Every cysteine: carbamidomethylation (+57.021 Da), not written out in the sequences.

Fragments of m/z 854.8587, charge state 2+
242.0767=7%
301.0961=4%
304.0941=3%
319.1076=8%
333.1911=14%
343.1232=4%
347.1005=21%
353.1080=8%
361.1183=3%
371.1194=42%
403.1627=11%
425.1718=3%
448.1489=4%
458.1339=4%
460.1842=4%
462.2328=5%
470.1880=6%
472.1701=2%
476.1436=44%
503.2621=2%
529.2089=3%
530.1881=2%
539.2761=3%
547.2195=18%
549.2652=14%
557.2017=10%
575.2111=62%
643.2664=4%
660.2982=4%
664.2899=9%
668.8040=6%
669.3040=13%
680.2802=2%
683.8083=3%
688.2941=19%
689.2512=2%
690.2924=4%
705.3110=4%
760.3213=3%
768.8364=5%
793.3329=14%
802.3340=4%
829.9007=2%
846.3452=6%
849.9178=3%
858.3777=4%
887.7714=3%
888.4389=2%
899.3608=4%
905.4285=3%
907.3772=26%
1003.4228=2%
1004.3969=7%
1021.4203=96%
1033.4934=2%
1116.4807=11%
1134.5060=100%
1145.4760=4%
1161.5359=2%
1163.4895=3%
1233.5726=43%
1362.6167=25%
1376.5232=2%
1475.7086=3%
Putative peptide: none found

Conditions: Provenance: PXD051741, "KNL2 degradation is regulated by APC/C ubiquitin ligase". The sample material stems from Arabidopsis thaliana. Experimental condition: extract: IgG bead affinity purification, in-gel tryptic digest. Proteolysis: trypsin. These spectra were measured on maXis.